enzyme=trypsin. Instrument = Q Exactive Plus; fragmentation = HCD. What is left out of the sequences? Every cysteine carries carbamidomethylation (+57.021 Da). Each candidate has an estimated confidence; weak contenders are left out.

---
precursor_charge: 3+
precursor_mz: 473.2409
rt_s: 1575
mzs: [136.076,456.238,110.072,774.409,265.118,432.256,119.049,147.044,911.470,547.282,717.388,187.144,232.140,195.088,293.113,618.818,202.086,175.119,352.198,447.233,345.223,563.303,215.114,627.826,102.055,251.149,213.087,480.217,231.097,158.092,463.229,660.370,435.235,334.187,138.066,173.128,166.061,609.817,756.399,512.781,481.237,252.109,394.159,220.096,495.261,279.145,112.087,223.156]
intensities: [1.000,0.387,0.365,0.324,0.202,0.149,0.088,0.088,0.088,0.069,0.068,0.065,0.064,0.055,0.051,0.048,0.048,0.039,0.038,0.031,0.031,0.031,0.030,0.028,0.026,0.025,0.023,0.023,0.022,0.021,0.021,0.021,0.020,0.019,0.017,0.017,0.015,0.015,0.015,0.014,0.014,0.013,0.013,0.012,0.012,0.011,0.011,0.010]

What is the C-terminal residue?
Arginine, written R.

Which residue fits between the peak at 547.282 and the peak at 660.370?
gap=113.088; residue=leucine or isoleucine (L/I); residue mass=113.084

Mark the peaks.
ion	m/z
y1	175.119
y2	232.140
y3	345.223
y4	432.256
y5	547.282
y6	660.370
y7	717.388
y8	774.409
y9	911.470
y9 2+	456.238
y10 2+	512.781
y11 2+	563.303
y12 2+	627.826
b2	293.113
b3	394.159
y1-NH3	158.092
y2-NH3	215.114
y8-H2O	756.399
y9-H2O 2+	447.233
y12-H2O 2+	618.818
a2	265.118
HG internal	195.088
ET-H2O internal	213.087
IH-CO internal	223.156
ET internal	231.097
IH internal	251.149
HGG internal	252.109
TIH-H2O internal	334.187
TIH internal	352.198
ETIH internal	481.237
imm E	102.055
imm H	110.072
imm R-NH3	112.087
imm Y	136.076

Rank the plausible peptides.
YETIHGGLDSIGR
Confidence: 99%

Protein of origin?
Intermediate filament-like cell shape determinant creS (creS, A0A0H3CD98), residues 42 to 54.

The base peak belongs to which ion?
Ion imm Y is the peak at m/z 136.076: the immonium ion of tyrosine.

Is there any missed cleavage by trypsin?
Count: 0.